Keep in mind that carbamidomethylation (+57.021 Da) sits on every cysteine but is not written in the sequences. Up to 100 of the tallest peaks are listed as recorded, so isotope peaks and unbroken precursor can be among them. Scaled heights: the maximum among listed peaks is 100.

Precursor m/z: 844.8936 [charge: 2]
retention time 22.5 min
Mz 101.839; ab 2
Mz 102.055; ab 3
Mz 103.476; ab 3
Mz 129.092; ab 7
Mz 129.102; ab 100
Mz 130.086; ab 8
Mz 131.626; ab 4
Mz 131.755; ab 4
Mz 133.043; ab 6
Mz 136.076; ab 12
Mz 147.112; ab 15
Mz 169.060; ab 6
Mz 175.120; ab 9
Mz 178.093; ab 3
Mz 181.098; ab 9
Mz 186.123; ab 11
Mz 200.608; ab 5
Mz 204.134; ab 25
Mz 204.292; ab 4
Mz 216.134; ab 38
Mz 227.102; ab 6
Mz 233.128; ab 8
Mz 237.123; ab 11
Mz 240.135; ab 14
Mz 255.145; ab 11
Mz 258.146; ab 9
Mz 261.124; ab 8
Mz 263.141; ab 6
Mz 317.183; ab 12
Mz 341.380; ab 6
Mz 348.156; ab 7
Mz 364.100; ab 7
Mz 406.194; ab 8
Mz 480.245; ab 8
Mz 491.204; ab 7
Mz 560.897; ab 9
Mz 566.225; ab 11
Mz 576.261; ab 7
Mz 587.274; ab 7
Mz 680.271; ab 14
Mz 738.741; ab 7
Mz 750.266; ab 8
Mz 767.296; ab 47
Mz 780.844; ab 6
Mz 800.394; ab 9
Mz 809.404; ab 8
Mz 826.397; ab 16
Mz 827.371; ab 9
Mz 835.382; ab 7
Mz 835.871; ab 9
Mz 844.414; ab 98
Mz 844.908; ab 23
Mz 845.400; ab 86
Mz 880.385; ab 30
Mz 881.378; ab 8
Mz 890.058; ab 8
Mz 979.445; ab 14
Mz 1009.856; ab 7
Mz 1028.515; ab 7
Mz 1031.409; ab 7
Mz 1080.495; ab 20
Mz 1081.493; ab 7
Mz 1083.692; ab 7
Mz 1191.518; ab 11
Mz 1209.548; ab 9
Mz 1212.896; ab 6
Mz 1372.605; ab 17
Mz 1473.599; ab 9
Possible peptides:
1. SKTYETVISNCSDGK - 0.99
Modifications: only the fixed ones | Formula: C69H113N19O28S | Calculated monoisotopic mass: 1687.7723 Da | Observed mass: 1687.773 Da | Residues the ladder does not order: S1-K2, S12-D13
Explained peaks:
| m/z | ion |
|---|---|
| 102.055 | imm E |
| 129.102 | y1-H2O |
| 130.086 | y1-NH3 |
| 133.043 | imm C(cam) |
| 136.076 | imm Y |
| 147.112 | y1 |
| 186.123 | y2-H2O |
| 204.134 | y2 |
| 216.134 | b2 |
| 317.183 | b3 |
| 406.194 | y4 |
| 480.245 | b4 |
| 566.225 | y5 |
| 680.271 | y6 |
| 750.266 | y7-NH3 |
| 767.296 | y7 |
| 809.404 | b7 |
| 880.385 | y8 |
| 979.445 | y9 |
| 1080.495 | y10 |
| 1081.493 | y10 M+1 |
| 1191.518 | y11-H2O |
| 1209.548 | y11 |
| 1372.605 | y12 |

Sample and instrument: Recorded for this sample: run type: standard. Peptide fragmentation: HCD. The peptides are synthetic standards.